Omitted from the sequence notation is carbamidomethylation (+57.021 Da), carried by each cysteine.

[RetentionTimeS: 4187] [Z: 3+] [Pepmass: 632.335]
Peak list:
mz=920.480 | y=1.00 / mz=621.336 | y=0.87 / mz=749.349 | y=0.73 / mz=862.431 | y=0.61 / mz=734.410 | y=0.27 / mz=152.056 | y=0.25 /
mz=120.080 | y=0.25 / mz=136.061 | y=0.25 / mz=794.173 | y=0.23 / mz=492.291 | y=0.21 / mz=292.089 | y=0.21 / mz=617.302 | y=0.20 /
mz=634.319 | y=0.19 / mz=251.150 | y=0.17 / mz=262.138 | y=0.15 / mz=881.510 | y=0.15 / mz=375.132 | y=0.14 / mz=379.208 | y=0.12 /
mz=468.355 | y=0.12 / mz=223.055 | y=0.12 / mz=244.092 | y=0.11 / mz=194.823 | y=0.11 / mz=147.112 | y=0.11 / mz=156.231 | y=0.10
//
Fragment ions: 147.112 -> y1; 244.092 -> internal DQ; 251.150 -> b2; 262.138 -> y2; 375.132 -> internal DQM; 379.208 -> b3; 492.291 -> b4; 617.302 -> y5-17; 621.336 -> b5; 634.319 -> y5; 734.410 -> b6; 749.349 -> y6; 862.431 -> y7; 920.480 -> b8
Matches:
1. HLQIEIEGLIDQMIDK 99%
Mods: none | Chemical formula: C83H139N21O27S | Theoretical neutral mass: 1893.9870 Da | Explained intensity: 73% | Backbone bonds with an ion: 11 of 15 | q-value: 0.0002 | Protein: Protein diaphanous homolog 1 (DIAPH1, O60610) | Species: Homo sapiens | Order not shown by the fragments: H1-L2, E7-G8, Q12-I14

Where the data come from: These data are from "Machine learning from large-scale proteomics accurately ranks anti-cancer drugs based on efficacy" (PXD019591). Source species: Homo sapiens. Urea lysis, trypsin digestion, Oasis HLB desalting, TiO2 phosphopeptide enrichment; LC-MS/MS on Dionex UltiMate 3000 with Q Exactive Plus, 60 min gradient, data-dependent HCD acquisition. The sample: material: cancer cell line. Proteolytic enzyme: trypsin. Instrument of acquisition: Q Exactive Plus.